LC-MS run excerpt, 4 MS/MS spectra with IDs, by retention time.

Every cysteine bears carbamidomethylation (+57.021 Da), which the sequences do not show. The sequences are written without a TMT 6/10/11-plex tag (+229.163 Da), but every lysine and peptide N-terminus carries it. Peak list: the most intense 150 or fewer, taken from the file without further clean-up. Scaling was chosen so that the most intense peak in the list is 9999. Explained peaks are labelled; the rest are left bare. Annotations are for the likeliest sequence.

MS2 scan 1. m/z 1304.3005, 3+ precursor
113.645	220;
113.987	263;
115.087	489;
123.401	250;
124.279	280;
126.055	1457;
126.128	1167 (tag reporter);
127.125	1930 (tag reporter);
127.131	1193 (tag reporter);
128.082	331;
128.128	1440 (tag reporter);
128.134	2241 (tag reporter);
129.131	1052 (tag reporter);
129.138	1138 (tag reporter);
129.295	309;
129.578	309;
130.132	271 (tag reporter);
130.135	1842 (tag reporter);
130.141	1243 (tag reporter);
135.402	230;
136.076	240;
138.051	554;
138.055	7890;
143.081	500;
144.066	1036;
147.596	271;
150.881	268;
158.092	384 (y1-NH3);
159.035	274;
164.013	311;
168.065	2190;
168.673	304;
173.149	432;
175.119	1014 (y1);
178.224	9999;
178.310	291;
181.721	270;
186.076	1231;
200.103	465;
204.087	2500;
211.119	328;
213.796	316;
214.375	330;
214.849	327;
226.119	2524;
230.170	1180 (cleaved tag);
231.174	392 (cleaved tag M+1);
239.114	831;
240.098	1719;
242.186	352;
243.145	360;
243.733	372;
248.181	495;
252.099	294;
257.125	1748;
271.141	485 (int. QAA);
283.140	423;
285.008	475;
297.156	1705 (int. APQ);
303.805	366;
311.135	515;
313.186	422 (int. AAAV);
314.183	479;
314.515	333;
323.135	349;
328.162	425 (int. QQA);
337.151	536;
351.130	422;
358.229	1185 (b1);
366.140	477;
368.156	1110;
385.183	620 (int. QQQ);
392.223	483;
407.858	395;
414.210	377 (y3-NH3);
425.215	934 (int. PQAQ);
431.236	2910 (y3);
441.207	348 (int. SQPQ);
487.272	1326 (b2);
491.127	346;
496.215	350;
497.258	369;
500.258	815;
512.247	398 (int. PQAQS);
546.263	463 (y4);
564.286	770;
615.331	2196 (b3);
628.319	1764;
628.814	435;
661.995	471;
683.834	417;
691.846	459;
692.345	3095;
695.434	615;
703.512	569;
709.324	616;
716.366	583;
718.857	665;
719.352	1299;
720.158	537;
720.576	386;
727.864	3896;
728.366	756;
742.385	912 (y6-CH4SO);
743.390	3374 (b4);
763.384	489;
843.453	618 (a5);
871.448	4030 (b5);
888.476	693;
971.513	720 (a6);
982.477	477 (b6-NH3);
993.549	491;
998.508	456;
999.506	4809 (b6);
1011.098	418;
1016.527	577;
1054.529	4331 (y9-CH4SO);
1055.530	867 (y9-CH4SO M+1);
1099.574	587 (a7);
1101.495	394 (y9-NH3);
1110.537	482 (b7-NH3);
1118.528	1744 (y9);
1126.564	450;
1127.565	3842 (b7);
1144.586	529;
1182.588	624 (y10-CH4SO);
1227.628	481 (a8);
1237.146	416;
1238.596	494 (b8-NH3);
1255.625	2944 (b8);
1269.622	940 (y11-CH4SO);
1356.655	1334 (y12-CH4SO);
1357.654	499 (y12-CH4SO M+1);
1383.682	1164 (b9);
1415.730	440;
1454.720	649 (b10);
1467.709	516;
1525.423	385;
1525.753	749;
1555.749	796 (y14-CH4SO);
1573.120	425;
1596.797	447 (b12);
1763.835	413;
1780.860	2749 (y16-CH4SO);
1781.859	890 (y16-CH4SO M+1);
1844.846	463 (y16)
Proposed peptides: {"QEQQQQQQQAAAVAAASAPQAQSSQPQSM(+15.99)LDQQR": "high"}

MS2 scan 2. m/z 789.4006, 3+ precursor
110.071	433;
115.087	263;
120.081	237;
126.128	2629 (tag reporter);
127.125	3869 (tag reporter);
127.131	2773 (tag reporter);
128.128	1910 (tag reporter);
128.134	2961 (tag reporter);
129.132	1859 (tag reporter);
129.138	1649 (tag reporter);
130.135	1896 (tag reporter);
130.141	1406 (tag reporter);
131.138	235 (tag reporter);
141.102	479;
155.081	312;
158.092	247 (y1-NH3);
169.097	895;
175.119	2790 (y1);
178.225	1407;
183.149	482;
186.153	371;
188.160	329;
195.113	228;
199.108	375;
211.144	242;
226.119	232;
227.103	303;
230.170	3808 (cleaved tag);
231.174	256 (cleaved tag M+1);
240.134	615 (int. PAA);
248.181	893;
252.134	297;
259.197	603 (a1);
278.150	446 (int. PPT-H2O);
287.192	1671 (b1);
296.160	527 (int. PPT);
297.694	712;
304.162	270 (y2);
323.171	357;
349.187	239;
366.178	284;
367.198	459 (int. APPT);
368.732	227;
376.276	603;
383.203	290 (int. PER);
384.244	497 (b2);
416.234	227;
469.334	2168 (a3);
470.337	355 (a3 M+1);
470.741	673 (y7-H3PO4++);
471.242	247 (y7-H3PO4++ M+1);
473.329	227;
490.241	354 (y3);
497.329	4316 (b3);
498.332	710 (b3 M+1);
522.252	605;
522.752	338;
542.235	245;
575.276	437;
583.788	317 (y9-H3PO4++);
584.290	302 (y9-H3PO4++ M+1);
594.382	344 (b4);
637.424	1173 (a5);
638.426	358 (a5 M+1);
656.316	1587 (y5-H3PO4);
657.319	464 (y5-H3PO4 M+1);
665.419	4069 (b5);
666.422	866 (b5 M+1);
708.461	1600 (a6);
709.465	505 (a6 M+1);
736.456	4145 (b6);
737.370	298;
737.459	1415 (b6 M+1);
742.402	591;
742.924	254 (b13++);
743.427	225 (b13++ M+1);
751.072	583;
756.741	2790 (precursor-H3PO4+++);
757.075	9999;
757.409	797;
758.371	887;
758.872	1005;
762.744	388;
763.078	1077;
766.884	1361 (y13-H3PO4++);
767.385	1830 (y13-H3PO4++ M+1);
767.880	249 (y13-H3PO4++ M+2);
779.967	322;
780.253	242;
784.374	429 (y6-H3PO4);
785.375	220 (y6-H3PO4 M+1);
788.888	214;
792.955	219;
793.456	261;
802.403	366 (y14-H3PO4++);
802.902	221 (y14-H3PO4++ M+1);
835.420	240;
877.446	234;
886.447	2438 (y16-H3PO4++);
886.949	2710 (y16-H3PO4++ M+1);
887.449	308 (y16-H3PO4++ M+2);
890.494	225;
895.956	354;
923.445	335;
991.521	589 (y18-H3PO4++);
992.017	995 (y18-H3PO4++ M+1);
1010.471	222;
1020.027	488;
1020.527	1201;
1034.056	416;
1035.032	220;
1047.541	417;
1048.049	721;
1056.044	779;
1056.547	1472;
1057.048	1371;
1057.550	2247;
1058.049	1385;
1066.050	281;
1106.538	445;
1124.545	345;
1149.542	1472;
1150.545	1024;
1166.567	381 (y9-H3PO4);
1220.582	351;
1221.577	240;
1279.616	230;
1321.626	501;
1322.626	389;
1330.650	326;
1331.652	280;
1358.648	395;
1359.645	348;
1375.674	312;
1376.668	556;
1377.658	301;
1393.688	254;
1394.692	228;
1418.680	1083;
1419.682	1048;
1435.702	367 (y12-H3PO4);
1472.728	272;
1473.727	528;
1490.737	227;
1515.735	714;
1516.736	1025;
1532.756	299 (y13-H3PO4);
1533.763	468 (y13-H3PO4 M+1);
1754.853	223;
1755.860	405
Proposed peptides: {"GPLPAAPPTAPERQPS(+79.97)WER": "very high"}

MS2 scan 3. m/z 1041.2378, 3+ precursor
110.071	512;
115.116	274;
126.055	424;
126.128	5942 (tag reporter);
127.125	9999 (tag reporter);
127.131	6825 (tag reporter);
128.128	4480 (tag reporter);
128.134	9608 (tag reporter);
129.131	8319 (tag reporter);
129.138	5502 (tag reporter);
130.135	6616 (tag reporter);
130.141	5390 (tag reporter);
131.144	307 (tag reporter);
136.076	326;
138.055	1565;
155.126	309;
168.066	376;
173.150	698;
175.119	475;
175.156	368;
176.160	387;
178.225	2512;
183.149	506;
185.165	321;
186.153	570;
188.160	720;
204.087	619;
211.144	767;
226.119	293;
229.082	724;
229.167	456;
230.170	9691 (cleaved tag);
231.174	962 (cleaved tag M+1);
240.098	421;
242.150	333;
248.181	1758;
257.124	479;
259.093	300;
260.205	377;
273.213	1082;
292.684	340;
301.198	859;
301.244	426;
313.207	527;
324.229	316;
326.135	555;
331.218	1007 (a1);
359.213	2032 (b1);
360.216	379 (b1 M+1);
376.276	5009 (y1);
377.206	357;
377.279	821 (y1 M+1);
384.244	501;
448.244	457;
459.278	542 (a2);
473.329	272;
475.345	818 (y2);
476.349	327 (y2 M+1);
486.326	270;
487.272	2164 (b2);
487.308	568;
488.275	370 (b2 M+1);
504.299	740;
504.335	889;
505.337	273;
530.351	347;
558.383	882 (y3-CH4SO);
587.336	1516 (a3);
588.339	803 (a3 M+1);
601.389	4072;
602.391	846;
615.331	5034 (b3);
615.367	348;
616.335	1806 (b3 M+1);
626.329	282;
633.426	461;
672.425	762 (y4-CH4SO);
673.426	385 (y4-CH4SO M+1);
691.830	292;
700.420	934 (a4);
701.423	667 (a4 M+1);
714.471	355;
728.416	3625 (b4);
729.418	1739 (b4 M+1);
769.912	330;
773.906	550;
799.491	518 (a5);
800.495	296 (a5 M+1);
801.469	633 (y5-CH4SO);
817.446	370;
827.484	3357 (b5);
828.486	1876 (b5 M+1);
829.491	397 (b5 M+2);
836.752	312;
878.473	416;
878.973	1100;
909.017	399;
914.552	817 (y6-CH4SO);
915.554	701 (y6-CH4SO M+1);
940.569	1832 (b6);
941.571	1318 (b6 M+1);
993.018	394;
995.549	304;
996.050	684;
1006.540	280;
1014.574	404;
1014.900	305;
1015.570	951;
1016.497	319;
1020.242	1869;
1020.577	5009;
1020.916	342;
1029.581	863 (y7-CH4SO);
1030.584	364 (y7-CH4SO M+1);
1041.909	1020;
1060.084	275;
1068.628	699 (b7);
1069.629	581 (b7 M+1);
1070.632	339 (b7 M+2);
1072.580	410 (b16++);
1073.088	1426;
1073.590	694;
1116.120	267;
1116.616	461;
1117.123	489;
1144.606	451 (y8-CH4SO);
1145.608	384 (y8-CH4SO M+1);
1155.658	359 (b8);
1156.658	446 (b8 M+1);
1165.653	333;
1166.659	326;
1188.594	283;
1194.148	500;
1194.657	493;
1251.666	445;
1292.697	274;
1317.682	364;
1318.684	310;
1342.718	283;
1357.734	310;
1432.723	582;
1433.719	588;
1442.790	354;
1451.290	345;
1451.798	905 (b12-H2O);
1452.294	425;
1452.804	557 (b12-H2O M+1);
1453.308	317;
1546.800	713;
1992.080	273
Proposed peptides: {"EQQIVIQSSGGLSKDDIENM(+15.99)VK": "very high"}

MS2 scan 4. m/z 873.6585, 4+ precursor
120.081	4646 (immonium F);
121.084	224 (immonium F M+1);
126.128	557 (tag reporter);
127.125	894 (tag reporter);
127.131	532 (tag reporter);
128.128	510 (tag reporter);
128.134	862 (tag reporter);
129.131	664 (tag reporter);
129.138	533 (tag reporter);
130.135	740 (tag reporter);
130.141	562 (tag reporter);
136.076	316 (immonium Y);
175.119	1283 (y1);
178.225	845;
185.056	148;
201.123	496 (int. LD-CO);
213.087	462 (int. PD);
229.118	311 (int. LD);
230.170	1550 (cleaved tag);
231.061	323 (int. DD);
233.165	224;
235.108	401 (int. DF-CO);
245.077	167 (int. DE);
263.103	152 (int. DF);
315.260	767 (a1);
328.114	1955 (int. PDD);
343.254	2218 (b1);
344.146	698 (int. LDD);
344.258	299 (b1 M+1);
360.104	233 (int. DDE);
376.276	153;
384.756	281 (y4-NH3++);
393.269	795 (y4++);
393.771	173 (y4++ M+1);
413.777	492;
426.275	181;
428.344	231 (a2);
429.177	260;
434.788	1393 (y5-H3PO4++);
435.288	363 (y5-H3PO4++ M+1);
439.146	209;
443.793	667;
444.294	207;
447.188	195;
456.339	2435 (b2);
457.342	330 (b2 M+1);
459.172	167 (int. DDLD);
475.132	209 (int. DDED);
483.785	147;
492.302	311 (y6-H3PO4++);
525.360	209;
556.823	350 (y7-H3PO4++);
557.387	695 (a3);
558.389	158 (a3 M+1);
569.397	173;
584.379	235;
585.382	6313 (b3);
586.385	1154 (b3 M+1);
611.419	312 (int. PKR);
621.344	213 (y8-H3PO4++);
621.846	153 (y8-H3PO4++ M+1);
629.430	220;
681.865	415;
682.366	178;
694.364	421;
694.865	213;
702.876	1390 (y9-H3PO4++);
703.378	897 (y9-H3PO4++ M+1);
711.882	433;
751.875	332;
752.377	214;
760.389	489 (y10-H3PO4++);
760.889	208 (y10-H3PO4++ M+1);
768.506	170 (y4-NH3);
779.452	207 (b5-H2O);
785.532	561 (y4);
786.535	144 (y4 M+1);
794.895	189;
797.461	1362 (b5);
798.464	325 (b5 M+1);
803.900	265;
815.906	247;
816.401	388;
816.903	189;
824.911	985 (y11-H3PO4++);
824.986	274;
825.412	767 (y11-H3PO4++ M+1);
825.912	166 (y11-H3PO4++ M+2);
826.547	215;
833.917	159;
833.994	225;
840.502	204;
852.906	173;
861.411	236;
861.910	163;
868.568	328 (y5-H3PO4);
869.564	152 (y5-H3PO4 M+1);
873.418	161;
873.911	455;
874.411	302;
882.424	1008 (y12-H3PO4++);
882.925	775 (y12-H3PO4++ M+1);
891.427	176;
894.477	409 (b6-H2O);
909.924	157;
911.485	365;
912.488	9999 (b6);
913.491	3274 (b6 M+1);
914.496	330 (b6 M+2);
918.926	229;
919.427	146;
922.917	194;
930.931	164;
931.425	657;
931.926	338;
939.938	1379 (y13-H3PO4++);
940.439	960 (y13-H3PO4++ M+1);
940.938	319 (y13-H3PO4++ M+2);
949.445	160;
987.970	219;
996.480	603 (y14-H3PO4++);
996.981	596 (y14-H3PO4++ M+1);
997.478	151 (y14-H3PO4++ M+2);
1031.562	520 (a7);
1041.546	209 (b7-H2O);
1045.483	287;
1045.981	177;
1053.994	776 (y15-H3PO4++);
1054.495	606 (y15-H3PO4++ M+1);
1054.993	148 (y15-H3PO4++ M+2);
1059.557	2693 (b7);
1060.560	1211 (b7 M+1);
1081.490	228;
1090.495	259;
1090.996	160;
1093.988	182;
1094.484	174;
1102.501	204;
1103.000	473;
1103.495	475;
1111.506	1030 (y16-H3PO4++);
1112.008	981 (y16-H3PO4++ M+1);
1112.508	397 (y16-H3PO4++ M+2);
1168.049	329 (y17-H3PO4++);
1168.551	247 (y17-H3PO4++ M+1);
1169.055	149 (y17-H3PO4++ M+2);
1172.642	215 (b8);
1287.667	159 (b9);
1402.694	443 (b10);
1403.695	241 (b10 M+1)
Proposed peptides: {"IIEPDDFLDDLDDEDYEEDT(+79.97)PKRR": "very high"}

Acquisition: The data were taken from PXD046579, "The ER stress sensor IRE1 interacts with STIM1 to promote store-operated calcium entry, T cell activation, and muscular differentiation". This sample is of Mus musculus origin. Lysis, trypsin digestion, TMT labelling, pooling, Fe-NTA phosphopeptide enrichment; nanoLC C18 180 min gradient on Orbitrap Fusion Lumos, DDA with HCD MS2 in Orbitrap. Experimental condition: strain: mouse embryonic fibroblasts; material: cells; medium: 25 mM glucose medium; extract: Fe-NTA phosphopeptide enrichment; mixed genotypes: IRE1 knockout and IRE1 knockout with IRE1-HA re-expression. The protein sample was treated with trypsin for digestion. Which instrument and fragmentation? Orbitrap Fusion Lumos and HCD.